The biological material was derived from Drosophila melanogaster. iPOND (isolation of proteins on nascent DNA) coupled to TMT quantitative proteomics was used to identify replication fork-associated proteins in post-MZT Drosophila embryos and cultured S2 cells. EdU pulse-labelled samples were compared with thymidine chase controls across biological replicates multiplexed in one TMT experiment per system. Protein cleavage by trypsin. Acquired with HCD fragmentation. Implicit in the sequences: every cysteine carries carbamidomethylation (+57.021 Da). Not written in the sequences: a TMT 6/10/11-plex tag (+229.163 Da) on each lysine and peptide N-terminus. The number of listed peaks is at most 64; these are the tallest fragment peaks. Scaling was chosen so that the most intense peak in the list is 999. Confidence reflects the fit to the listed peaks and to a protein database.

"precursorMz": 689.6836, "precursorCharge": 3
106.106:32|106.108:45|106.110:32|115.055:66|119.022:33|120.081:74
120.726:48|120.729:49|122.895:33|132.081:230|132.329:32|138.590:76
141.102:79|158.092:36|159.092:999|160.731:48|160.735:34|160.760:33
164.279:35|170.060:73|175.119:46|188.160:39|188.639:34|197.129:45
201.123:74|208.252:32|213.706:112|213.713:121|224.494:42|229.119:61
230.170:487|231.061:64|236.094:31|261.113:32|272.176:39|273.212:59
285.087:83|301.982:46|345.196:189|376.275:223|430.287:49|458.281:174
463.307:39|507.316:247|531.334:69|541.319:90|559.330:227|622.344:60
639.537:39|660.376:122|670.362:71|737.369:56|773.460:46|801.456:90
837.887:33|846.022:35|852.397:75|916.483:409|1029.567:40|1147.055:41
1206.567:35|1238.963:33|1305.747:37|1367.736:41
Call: DLTELDLWDDDMK, almost certain, 99%
Elemental formula: C85[13C]8H145N17[15N]2O31S; Matched intensity: 63%; Bond coverage: 11 of 12; Source protein: Ribonucleoside-diphosphate reductase large subunit (RnrL, P48591); Species: Drosophila melanogaster; Measured neutral mass: 2066.029 Da; Stretches of unproven order: E4-L5
Assigned peaks:
159.092 imm. W
188.639 y1++
201.123 internal-LD-CO
229.119 internal-LD
230.170 tag ion
231.061 internal-DD
345.196 b1+
376.275 y1+
430.287 a2+
458.281 b2+
507.316 y2+
531.334 a3+
541.319 b3-H2O+
559.330 b3+
622.344 y3+
670.362 b4-H2O+
737.369 y4+
773.460 a5+
801.456 b5+
852.397 y5+
916.483 b6+
1029.567 b7+